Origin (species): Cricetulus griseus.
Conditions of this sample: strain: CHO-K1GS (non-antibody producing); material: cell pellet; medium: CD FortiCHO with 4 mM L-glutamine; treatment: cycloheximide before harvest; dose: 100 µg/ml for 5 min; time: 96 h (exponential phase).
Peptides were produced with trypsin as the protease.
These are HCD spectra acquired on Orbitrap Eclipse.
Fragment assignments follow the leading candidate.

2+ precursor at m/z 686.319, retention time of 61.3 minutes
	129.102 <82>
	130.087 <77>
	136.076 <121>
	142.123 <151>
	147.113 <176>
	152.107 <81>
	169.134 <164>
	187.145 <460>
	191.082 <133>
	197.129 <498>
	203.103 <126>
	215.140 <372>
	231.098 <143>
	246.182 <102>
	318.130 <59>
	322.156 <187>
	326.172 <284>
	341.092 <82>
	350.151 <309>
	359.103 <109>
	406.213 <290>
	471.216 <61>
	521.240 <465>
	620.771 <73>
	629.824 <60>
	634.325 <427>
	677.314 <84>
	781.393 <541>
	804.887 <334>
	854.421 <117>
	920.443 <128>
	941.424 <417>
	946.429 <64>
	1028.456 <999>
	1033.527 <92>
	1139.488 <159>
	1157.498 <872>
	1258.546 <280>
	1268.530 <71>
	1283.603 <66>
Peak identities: 129.102 [y1-H2O], 130.087 [y1-NH3], 147.113 [y1], 187.145 [a2], 197.129 [b2-H2O], 203.103 [internal TE-CO], 215.140 [b2], 231.098 [internal TE], 246.182 [y2], 318.130 [internal TES], 326.172 [b3-H2O], 406.213 [y3], 471.216 [y7²⁺], 521.240 [y4], 620.771 [y10-H2O²⁺], 634.325 [y5], 677.314 [precursor-H2O²⁺], 781.393 [y6], 941.424 [y7], 1028.456 [y8], 1139.488 [y9-H2O], 1157.498 [y9], 1258.546 [y10]
Best candidate: LTESC[Carbamidomethyl]FLDC[Carbamidomethyl]VK
Confidence: secure
PTMs: carbamidomethylation on C5 and carbamidomethylation on C9 | Elemental formula: C58H94N14O20S2 | Matched intensity: 76% | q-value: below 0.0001 | From protein: Mitochondrial import inner membrane translocase subunit (Timm9, G3IMX4) | Location: 24-34 | Protein's organism: Cricetulus griseus | Observed mass: 1370.623 Da